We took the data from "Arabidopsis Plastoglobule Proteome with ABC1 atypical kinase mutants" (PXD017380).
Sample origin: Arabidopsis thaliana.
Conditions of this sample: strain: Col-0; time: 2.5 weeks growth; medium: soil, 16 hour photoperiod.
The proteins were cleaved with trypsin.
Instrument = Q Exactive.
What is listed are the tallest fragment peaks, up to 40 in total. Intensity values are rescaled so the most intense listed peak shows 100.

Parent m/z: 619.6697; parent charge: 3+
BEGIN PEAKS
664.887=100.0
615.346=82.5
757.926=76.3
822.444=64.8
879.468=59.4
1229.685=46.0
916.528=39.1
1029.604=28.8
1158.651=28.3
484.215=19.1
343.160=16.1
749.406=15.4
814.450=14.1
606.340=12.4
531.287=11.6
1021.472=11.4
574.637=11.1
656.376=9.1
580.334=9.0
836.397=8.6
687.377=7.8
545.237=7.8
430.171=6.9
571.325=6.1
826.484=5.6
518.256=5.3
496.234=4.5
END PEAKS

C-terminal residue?
K, that is, lysine.

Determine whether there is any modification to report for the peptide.
None.

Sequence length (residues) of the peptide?
Number of residues: 16.

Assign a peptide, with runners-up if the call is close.
* VNEWVAEITKRPASEK (prob. 99%)

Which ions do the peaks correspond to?
343.160 [b3], 430.171 [int. NEW], 531.287 [y5], 571.325 [y10-NH3++], 606.340 [y11-H2O++], 615.346 [y11++], 656.376 [y12-NH3++], 664.887 [y12++], 687.377 [y6], 749.406 [y13-NH3++], 757.926 [y13++], 822.444 [y14++], 879.468 [y15++], 916.528 [y8], 1029.604 [y9], 1158.651 [y10], 1229.685 [y11]

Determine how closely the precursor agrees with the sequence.
Theoretical m/z = 619.6670, thus error = +4.3 ppm.